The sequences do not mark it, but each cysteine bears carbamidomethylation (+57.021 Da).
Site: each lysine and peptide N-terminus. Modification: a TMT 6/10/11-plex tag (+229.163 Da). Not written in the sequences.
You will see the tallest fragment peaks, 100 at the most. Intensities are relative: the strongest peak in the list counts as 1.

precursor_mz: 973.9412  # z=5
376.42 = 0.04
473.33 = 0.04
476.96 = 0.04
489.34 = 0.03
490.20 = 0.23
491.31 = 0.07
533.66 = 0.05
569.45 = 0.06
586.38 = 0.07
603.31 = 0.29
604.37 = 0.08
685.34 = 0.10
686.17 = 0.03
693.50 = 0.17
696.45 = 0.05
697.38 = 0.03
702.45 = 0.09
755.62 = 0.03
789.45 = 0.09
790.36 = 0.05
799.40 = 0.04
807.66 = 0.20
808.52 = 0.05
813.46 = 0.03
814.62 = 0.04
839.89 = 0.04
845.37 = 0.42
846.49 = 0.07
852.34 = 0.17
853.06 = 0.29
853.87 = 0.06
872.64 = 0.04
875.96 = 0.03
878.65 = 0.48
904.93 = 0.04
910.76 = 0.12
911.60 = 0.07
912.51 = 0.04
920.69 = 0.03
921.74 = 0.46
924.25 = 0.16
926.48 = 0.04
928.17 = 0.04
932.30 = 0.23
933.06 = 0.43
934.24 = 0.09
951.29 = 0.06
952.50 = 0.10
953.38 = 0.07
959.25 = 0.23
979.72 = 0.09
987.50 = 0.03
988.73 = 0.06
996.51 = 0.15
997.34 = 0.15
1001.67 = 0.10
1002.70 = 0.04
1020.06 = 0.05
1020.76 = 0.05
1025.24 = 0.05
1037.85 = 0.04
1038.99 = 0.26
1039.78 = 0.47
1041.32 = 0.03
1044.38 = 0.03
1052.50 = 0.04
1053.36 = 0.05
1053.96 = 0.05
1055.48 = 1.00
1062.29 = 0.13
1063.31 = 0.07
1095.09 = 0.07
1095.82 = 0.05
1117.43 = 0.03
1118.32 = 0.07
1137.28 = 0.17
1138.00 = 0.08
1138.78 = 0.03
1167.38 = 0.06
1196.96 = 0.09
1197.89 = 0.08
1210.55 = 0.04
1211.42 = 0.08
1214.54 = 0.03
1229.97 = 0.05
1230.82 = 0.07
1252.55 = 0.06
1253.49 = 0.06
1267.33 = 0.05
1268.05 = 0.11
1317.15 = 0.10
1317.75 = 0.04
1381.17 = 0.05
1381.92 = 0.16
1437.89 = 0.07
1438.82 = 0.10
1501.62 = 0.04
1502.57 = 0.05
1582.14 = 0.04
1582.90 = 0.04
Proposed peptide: ATYAGFLLADPKIQEPVFLVEIQCPEQAVGGIYSVLNK
Confidence in the match: 99%
Other contenders: none
PTMs: only the fixed ones | Formula: C217[13C]12H361N48[15N]3O62S | Calculated monoisotopic mass: 4864.6698 Da | Matched intensity: 21% | Protein: Elongation factor 2 (EFT1, P32324) | Position in protein: 712-749 | Organism: Saccharomyces cerevisiae | Precursor neutral mass: 4864.670 Da
Interpreted peaks: 490.20 = y2+, 603.31 = y3+, 702.45 = y4+, 789.45 = y5+, 952.50 = y6+, 852.34 = y14++, 996.51 = y16++, 1252.55 = b10+, 910.76 = b13++, 1038.99 = b15++, 1137.28 = b17++, 1317.15 = b20++, 1381.17 = b21++, 1437.89 = b22++, 685.34 = y4-NH3+, 491.31 = y2+ 13C, 604.37 = y3+ 13C, 686.17 = y4-NH3+ 13C, 790.36 = y5+ 13C

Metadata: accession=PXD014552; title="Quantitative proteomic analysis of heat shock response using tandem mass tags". The analysed material came from Saccharomyces cerevisiae. Experimental condition: run type: fraction series; method: TMT 2-plex, multinotch SPS-MS3, Orbitrap Fusion; fraction: super-fraction 6. Fragment tolerance: 0.5 m/z.